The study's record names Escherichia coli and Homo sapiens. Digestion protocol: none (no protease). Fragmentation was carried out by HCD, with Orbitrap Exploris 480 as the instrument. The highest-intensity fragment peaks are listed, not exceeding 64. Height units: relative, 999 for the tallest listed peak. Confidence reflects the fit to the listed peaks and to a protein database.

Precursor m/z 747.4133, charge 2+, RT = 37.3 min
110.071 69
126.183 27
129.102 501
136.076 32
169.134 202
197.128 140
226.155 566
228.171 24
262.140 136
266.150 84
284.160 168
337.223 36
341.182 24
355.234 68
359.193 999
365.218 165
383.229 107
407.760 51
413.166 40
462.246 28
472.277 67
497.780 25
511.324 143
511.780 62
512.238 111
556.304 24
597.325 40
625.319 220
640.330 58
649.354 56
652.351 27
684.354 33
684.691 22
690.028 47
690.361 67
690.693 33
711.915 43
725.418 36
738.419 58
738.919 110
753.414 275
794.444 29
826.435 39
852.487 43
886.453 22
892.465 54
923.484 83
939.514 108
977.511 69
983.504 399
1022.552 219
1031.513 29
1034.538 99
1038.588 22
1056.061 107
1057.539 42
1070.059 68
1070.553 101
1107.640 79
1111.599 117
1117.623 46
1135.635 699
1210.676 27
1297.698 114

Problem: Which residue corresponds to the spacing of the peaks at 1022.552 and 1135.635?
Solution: The gap comes to 113.083. The residue that fits is leucine or isoleucine (L/I), residue mass 113.084.

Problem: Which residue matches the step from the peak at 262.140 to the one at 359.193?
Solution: The step is 97.053; proline (P) has residue mass 97.053 and matches it.

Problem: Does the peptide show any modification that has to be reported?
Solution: None.

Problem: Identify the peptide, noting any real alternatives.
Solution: PVSVKPGEEVIPKD (99%)

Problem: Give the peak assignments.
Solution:
a2 169.134
b2 197.128
int. KP 226.155
int. VK 228.171
y2 262.140
b3-H2O 266.150
b3 284.160
y3-H2O 341.182
a4 355.234
y3 359.193
b4-H2O 365.218
b4 383.229
int. PGEE 413.166
b9 2+ 462.246
y4 472.277
b5 511.324
b10 2+ 511.780
int. PGEEV 512.238
y10 2+ 556.304
y11-NH3 2+ 597.325
int. PGEEVI 625.319
y12 2+ 649.354
b8 794.444
y8 886.453
b9 923.484
y9 983.504
b10 1022.552
a11 1107.640
y10 1111.599
b11-H2O 1117.623
b11 1135.635
y11 1210.676
y12 1297.698